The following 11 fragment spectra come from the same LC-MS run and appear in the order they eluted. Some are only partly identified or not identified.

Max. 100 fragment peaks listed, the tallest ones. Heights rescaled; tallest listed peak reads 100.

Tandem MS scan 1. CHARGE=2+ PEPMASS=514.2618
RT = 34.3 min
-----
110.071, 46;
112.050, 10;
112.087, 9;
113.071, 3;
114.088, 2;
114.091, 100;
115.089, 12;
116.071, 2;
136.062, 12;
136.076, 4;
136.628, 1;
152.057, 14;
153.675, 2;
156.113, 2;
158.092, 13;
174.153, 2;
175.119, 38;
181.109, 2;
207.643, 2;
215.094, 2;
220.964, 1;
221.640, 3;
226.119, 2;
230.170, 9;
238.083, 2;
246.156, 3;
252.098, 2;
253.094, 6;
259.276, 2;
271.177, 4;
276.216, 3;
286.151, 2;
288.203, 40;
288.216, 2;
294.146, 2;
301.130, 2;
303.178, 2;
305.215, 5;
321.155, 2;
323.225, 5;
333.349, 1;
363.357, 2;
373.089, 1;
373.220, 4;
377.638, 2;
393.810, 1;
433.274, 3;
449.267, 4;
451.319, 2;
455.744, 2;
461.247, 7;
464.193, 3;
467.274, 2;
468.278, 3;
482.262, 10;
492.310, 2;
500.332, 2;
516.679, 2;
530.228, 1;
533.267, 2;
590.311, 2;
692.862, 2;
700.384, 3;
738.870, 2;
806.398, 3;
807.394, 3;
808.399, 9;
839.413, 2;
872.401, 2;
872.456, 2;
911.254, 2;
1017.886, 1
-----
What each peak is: nothing assigned
Proposed sequence: unidentified

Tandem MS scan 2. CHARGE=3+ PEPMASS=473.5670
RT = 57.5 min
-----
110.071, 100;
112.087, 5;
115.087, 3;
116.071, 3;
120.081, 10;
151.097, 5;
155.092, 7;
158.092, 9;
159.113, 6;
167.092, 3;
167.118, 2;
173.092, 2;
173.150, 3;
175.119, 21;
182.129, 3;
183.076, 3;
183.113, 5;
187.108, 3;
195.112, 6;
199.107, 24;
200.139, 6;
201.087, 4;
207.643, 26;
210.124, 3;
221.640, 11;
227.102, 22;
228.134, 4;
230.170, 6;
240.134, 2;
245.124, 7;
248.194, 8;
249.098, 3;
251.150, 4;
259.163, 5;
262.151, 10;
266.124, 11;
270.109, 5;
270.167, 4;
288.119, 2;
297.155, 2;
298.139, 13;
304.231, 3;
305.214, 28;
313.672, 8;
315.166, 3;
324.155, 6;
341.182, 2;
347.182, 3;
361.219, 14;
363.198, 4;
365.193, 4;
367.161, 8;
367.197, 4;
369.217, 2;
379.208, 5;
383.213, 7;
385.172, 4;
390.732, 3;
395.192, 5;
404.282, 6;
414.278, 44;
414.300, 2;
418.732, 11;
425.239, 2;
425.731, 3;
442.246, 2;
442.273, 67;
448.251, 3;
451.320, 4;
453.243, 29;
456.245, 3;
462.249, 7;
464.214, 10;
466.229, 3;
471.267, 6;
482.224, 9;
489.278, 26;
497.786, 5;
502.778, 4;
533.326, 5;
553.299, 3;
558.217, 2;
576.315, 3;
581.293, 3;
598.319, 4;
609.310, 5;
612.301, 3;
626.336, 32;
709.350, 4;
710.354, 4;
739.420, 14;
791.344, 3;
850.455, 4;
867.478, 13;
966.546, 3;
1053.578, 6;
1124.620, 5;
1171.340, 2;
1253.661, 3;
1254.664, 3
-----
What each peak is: nothing assigned
Proposed sequence: unidentified
Several fragments fit a peptide of similar m/z: [TMTpro]-HPPEASVQIHQVSR, 4+, precursor 473.01. Ions: y1 175.119, y2 262.151, y3 361.219, y4 489.278, y5 626.336, y6 739.420, y7 867.478, y8 966.546, y9 1053.578, y10 1124.620, y11 1253.661

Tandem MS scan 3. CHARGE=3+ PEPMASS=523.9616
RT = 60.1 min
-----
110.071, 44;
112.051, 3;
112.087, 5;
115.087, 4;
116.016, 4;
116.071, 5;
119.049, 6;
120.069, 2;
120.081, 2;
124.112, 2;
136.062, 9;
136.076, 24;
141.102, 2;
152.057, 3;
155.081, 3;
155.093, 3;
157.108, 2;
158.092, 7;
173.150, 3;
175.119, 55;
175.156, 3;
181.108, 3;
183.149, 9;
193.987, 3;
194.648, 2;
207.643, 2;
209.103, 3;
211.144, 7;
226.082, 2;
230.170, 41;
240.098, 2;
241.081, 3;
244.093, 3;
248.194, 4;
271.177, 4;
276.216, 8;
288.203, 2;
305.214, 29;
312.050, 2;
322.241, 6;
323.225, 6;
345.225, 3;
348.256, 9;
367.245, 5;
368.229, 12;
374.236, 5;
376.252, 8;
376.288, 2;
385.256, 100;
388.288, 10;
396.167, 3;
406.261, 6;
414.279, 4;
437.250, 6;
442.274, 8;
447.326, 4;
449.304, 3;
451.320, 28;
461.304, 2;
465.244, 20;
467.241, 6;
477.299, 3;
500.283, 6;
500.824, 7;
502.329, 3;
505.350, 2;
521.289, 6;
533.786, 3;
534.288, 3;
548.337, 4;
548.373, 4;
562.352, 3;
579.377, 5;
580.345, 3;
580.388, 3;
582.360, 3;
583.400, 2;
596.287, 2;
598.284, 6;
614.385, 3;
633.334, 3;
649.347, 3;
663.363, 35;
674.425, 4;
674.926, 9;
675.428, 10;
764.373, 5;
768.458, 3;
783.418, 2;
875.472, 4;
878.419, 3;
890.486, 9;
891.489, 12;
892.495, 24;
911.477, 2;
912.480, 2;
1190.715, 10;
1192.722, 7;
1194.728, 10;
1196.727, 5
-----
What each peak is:
m/z 451.320: y1 +K[TMTpro]
m/z 579.377: y2 +Q
m/z 406.261: b1 +[TMTpro]-T
m/z 521.289: b2 +D
m/z 649.347: b3 +Q
m/z 764.373: b4 +D
m/z 878.419: b5 +N
m/z 562.352: y2-NH3
m/z 305.214: tag ion
Proposed sequence: [TMTpro]-TDQDNIQK[TMTpro]
Probability: 0.90
Alternative assignments: none found
Monoisotopic mass: 1568.8655 Da
Matched intensity: 11%
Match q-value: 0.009
Protein's organism: Homo sapiens

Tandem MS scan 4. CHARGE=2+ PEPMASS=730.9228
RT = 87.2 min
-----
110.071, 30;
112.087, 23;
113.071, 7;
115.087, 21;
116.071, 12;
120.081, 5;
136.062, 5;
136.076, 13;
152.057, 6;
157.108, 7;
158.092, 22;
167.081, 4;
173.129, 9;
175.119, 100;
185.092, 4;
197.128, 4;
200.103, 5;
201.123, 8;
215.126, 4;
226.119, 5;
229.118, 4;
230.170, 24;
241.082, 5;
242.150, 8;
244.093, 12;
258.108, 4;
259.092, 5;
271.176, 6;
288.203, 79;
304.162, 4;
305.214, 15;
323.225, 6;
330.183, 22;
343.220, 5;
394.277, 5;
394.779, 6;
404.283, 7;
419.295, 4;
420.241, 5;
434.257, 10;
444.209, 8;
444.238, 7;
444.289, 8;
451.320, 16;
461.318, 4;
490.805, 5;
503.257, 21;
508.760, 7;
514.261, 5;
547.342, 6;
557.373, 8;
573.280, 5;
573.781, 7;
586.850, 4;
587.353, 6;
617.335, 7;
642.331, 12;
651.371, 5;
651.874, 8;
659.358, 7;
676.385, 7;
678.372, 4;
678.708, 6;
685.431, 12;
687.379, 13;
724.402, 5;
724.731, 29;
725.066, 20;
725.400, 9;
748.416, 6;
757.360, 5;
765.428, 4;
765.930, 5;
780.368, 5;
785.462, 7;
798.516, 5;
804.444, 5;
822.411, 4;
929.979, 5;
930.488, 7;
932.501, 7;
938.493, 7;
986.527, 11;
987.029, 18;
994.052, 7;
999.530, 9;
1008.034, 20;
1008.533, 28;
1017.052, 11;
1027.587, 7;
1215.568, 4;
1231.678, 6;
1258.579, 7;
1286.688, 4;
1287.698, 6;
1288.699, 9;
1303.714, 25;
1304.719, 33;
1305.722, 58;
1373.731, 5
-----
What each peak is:
m/z 175.119: y1 +R
m/z 785.462: y7
m/z 1027.587: y9 +LE
m/z 434.257: b1 +[TMTpro]-E
m/z 547.342: b2 +L
m/z 676.385: b3 +E
m/z 804.444: b4 +Q
m/z 932.501: b5 +Q
m/z 157.108: y1-H2O
m/z 158.092: y1-NH3
m/z 112.087: Imm-R-NH3
m/z 305.214: tag ion
Proposed sequence: [TMTpro]-ELEQQLAAVR
Probability: 0.65
Alternative assignments: none found

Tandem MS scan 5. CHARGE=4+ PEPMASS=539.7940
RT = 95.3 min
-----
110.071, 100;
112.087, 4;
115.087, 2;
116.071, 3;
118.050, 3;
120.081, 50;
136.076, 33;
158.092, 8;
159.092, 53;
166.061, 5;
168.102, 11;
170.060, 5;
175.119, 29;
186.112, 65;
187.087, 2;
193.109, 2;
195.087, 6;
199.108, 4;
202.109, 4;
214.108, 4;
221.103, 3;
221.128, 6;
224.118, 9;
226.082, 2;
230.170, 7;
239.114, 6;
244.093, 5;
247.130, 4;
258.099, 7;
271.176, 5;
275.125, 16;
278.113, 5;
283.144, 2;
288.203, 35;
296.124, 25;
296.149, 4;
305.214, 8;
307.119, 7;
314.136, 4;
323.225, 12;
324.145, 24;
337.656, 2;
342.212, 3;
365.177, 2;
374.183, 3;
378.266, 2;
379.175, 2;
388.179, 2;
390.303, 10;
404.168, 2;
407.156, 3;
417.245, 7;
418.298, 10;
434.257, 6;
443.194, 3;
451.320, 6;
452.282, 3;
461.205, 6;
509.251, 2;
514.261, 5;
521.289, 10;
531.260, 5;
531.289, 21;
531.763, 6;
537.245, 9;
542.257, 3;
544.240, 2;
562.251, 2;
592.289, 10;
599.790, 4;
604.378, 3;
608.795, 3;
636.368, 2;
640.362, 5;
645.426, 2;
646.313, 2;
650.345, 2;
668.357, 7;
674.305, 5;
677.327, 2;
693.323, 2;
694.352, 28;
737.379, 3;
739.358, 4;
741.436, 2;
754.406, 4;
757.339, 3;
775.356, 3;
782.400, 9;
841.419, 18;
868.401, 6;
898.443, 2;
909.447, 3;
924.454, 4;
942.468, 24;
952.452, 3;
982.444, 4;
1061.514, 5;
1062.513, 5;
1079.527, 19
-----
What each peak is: nothing assigned
Proposed sequence: no peptide assigned

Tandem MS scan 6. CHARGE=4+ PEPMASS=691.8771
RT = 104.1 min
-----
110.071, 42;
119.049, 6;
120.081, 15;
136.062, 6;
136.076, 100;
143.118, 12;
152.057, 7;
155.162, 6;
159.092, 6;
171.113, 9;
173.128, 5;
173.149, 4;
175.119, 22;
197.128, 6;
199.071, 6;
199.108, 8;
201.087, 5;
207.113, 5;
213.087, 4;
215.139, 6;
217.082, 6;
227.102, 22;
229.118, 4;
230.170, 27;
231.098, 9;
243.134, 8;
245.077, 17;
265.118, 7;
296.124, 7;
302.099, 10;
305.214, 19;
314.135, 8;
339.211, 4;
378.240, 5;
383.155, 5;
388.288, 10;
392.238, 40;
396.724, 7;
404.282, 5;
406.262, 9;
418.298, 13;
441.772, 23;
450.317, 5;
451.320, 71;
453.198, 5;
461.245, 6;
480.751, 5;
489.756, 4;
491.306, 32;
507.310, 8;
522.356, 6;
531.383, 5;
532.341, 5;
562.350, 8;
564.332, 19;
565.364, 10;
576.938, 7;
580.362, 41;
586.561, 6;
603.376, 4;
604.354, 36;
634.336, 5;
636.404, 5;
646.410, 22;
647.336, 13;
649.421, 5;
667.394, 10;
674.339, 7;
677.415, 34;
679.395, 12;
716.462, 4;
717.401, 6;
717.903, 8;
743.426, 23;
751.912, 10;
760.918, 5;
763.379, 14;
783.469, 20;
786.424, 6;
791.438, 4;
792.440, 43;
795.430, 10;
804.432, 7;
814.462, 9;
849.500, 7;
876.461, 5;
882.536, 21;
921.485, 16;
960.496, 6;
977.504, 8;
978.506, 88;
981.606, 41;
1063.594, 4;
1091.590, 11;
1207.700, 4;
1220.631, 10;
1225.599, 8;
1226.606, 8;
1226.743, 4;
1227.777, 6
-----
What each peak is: nothing assigned
Proposed sequence: unidentified

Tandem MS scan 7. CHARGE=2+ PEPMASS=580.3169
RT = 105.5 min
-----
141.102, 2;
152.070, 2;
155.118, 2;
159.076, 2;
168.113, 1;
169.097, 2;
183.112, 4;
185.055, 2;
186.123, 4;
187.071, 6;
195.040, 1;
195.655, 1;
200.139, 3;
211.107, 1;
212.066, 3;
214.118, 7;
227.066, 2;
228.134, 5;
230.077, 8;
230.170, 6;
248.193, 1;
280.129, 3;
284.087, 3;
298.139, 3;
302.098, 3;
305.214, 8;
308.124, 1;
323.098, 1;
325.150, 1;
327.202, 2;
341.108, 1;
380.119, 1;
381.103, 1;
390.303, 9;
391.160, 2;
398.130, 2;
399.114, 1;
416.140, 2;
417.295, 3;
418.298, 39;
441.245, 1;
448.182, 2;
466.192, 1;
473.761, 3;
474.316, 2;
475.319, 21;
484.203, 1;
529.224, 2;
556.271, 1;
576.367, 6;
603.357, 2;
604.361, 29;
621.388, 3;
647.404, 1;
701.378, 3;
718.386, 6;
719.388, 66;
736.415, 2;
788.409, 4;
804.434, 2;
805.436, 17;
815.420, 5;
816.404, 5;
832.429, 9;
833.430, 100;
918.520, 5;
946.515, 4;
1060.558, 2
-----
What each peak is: nothing assigned
Proposed sequence: unknown

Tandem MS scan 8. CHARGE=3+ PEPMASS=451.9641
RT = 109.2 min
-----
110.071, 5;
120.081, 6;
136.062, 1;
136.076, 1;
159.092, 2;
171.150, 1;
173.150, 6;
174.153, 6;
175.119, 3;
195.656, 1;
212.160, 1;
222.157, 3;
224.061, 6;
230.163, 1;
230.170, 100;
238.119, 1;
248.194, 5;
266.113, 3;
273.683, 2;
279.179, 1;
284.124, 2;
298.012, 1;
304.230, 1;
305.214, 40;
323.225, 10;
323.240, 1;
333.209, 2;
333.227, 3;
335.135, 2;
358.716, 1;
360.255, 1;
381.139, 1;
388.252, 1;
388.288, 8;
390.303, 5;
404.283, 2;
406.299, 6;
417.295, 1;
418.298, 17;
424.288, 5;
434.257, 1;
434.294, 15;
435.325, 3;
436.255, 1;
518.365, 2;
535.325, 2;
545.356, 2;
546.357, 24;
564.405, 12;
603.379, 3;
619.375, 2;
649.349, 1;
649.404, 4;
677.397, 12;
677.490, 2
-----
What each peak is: nothing assigned
Proposed sequence: unidentified

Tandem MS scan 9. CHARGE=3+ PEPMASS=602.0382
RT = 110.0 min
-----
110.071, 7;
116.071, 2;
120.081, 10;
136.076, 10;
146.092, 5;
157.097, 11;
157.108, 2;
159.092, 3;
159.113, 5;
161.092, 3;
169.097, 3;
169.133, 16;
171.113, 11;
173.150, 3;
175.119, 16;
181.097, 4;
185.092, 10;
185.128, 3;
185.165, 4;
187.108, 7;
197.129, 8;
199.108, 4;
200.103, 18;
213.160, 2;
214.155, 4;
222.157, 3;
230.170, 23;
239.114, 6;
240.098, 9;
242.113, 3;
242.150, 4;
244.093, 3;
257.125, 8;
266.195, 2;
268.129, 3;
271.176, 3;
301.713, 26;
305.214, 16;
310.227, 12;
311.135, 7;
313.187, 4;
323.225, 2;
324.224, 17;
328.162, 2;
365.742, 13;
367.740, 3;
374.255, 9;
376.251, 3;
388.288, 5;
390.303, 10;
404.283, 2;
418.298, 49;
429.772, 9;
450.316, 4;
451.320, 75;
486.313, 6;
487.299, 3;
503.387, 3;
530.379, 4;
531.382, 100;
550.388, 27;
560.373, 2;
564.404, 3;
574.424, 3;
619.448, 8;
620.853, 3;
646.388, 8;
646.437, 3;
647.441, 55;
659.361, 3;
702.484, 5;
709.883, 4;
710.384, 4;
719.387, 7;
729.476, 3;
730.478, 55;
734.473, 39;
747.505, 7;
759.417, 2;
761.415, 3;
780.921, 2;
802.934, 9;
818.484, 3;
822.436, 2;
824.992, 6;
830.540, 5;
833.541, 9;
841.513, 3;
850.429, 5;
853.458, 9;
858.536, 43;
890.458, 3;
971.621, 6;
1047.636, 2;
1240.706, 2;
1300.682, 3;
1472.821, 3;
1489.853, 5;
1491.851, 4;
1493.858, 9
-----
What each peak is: nothing assigned
Proposed sequence: none found
Several fragments fit a peptide of similar m/z: [TMTpro]-LLAQQLVSPVK[TMTpro], 3+, precursor 602.06. Ions: y1 451.320, b2 531.382, y2 550.388, y3 647.441, b4 730.478, y4 734.473, y5 833.541, b5 858.536, b6 971.621

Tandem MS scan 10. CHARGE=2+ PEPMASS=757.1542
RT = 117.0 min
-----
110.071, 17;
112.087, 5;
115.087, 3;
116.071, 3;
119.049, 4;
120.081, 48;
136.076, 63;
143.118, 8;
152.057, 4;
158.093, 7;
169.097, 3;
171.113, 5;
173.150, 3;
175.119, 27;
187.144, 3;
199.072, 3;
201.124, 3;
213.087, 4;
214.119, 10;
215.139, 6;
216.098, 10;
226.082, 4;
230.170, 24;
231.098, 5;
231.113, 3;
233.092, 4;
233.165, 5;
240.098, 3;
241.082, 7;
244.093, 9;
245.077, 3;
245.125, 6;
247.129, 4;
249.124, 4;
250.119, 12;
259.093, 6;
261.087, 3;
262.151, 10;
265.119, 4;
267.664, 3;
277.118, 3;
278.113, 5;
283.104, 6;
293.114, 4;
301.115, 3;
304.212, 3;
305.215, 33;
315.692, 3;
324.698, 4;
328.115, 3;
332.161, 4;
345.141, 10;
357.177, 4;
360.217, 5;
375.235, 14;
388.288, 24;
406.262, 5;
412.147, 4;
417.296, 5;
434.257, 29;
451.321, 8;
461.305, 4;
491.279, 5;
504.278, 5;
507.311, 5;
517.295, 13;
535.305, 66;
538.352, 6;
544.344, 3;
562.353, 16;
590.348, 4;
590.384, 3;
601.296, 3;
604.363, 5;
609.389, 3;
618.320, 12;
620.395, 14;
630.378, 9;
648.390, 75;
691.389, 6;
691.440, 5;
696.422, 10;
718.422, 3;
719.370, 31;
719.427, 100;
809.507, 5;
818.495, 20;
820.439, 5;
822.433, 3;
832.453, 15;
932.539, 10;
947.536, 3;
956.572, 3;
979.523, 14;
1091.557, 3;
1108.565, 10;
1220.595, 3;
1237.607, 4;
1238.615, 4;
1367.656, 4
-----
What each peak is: nothing assigned
Proposed sequence: not identified

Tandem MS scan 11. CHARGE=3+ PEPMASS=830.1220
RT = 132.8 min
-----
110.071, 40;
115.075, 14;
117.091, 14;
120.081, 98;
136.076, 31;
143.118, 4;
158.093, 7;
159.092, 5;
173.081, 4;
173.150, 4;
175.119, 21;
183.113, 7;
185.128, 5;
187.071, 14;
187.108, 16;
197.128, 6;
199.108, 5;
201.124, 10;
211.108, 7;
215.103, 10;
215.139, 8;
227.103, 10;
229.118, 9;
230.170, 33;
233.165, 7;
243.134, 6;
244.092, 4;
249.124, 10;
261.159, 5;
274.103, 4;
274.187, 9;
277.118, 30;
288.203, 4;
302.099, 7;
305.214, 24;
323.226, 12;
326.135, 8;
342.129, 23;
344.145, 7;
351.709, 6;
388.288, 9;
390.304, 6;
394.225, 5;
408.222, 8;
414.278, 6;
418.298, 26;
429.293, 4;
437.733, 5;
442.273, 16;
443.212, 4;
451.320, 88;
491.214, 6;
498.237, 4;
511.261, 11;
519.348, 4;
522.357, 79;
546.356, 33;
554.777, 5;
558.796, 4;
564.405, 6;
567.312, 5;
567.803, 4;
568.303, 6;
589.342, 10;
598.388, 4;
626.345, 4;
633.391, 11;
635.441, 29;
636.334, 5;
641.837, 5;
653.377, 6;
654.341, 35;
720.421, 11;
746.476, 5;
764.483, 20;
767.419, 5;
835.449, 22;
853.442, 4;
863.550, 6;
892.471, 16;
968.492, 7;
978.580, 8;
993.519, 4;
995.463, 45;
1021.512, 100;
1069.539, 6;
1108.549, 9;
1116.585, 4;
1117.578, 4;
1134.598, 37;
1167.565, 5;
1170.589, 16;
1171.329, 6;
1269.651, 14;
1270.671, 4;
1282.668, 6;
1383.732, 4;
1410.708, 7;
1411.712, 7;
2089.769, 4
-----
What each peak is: nothing assigned
Proposed sequence: no confident match
Several fragments fit a peptide of similar m/z: [TMTpro]-LQSSDGEIFEVDVEIAK[TMTpro], 3+, precursor 829.79. Ions: y1 451.320, y2 522.357, b2 546.356, b3 633.391, y3 635.441, b4 720.421, y4 764.483, b5 835.449, y5 863.550, b6 892.471, y6 978.580, b7 1021.512, b8 1134.598, b10 1410.708

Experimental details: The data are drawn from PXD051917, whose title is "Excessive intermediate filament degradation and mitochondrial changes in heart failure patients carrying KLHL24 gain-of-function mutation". The sample was obtained from Homo sapiens. The digesting enzyme was trypsin. The fragmentation method was HCD, and the measurements were made on Orbitrap Exploris 480.